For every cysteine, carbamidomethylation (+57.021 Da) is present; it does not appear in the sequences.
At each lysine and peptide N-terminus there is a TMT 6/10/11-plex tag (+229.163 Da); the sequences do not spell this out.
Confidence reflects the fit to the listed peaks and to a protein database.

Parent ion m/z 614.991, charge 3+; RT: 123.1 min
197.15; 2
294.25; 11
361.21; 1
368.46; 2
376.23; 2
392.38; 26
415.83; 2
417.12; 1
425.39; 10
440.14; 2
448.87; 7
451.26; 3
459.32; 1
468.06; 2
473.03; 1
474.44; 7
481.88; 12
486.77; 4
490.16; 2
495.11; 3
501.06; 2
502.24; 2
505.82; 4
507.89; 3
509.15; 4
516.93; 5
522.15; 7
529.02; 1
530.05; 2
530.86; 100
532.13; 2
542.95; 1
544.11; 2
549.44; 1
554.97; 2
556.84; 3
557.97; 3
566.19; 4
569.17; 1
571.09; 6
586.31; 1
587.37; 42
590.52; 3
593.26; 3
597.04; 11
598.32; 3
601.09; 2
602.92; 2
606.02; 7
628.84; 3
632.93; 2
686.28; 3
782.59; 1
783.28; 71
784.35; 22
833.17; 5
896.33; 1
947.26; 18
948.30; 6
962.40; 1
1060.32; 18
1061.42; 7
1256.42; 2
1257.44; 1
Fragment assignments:
| m/z | ion |
|---|---|
| 294.25 | y5++ |
| 392.38 | y7++ |
| 425.39 | b6-H3PO4++ |
| 440.14 | b2 |
| 448.87 | y8++ |
| 481.88 | b7-H3PO4++ |
| 505.82 | y9++ |
| 509.15 | b3-H3PO4 |
| 530.86 | b7++ |
| 587.37 | y5 |
| 783.28 | y7 |
| 784.35 | y7 isotope |
| 833.17 | b5 |
| 947.26 | b6 |
| 948.30 | b6 isotope |
| 962.40 | b7-H3PO4 |
| 1060.32 | b7 |
| 1061.42 | b7 isotope |
| 1256.42 | b9 |
| 1257.44 | b9 isotope |
Best candidate: PLS(+79.97)PENLPVPEVSR
Match probability: 99%
Mods: phosphorylation on S3 | Molecular formula: C76[13C]4H133N19[15N]O27P | Calculated monoisotopic mass: 1841.9491 Da | Bonds covered: 5 of 13 | From protein: Coiled-coil domain-containing protein 86 (Ccdc86, Q9JJ89) | Protein positions: 16-29 | Species: Mus musculus | Neutral mass: 1841.951 Da | Order not fixed by the main ion series: P1-L2, S3-E5, P8-V9, P10-R14

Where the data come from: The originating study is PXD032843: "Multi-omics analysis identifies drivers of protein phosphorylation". The sample was obtained from Mus musculus. Conditions of this sample: strain: Collaborative Cross strains (mixed in multiplex); material: liver; treatment: fasted 6 hours; extract: Fe-NTA phosphopeptide enrichment; multiplexed samples: male and female mice of 58 Collaborative Cross strains plus pooled reference. enzyme=trypsin. Fragmentation: CID. The fragment scans are low resolution (about ±0.5 m/z).